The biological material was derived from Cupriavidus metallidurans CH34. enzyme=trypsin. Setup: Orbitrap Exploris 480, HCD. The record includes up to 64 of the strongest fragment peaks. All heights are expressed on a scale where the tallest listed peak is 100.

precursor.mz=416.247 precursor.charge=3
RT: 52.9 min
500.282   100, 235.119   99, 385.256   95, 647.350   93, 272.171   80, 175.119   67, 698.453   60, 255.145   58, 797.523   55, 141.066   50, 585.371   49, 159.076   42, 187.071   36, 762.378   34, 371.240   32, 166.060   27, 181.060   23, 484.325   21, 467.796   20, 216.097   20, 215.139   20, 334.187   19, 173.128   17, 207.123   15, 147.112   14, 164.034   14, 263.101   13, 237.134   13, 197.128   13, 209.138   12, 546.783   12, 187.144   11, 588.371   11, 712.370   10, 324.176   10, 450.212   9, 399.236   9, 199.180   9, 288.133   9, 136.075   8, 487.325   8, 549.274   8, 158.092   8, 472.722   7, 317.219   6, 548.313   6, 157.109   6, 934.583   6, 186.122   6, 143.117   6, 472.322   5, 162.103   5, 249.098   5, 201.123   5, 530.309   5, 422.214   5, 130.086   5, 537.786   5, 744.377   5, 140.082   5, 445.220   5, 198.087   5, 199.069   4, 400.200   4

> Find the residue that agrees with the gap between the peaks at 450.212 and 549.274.
Difference 99.062, in line with valine (V) (residue mass 99.068).

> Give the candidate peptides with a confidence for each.
1. SQPHVITIVPR	near certain, 99%

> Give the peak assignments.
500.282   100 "unknown", 235.119   99 "unknown", 385.256   95 "unknown", 647.350   93 "unknown", 272.171   80 "y2", 175.119   67 "y1", 698.453   60 "y6", 255.145   58 "y2-NH3", 797.523   55 "y7", 141.066   50 "unknown", 585.371   49 "y5", 159.076   42 "unknown", 187.071   36 "unknown", 762.378   34 "unknown", 371.240   32 "y3", 166.060   27 "unknown", 181.060   23 "unknown", 484.325   21 "y4", 467.796   20 "y8++", 216.097   20 "b2", 215.139   20 "unknown", 334.187   19 "int PHV", 173.128   17 "unknown", 207.123   15 "unknown", 147.112   14 "unknown", 164.034   14 "unknown", 263.101   13 "unknown", 237.134   13 "unknown", 197.128   13 "unknown", 209.138   12 "unknown", 546.783   12 "unknown", 187.144   11 "unknown", 588.371   11 "unknown", 712.370   10 "unknown", 324.176   10 "unknown", 450.212   9 "b4", 399.236   9 "unknown", 199.180   9 "unknown", 288.133   9 "unknown", 136.075   8 "unknown", 487.325   8 "unknown", 549.274   8 "b5", 158.092   8 "y1-NH3", 472.722   7 "unknown", 317.219   6 "unknown", 548.313   6 "unknown", 157.109   6 "y1-H2O", 934.583   6 "y8", 186.122   6 "y3++", 143.117   6 "unknown", 472.322   5 "unknown", 162.103   5 "unknown", 249.098   5 "unknown", 201.123   5 "unknown", 530.309   5 "unknown", 422.214   5 "a4", 130.086   5 "unknown", 537.786   5 "unknown", 744.377   5 "unknown", 140.082   5 "unknown", 445.220   5 "unknown", 198.087   5 "b2-H2O", 199.069   4 "b2-NH3", 400.200   4 "unknown"
Likely co-fragmented peptide: ADFDLPR (2+), giving 187.071 = b2 | 385.256 = y3 | 500.282 = y4 | 647.350 = y5 | 762.378 = y6